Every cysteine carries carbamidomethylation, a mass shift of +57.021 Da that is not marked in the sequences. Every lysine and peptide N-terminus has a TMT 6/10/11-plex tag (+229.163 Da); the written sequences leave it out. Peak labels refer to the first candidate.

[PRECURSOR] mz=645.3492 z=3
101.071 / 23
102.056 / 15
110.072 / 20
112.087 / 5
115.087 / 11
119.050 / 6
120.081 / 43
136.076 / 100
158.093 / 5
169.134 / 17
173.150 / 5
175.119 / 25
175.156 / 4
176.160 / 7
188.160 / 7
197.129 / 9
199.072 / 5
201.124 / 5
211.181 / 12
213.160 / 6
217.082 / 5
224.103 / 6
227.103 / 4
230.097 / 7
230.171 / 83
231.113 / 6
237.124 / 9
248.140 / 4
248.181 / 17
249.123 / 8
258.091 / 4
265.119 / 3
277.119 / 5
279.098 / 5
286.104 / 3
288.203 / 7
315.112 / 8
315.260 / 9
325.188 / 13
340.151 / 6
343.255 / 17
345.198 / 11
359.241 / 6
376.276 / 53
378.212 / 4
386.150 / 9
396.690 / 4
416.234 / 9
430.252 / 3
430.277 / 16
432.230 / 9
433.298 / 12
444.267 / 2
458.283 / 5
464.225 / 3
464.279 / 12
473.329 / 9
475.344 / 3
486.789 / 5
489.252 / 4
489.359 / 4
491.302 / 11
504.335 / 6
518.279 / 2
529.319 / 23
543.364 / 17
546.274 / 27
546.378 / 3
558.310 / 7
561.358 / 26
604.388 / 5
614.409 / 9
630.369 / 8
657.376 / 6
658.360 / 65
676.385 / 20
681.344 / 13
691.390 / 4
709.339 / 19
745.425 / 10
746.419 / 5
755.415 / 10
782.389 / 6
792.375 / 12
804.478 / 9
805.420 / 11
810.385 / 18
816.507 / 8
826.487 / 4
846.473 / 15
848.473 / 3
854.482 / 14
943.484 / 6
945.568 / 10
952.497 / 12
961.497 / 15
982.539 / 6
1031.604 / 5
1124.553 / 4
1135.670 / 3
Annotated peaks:
ion	m/z
y1	376.276
y2	504.335
y3	561.358
y4	676.385
y5	805.420
y6	952.497
b1	345.198
b2	416.234
b3	529.319
b4	658.360
b5	755.415
b6	854.482
b7	982.539
a4	630.369
a6	826.487
PVQ internal	325.188
Q immonium	101.071
E immonium	102.056
F immonium	120.081
intact tag	230.171
Shortlist:
* DALEPVQFEDGQK: secure
PTMs: only the fixed ones
Mass error: +3.1 ppm
Explained intensity: 38%
Backbone bonds with an ion: 12 of 12
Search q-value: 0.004
Observed mass: 1933.026 Da
Order taken from the database: none

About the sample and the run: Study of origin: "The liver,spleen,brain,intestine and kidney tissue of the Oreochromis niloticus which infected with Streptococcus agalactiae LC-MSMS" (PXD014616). Organism of origin: Oreochromis niloticus niloticus. The sample: fraction: 5. Proteins were digested with trypsin. The mass spectrometer used was Q Exactive, with HCD as the fragmentation method.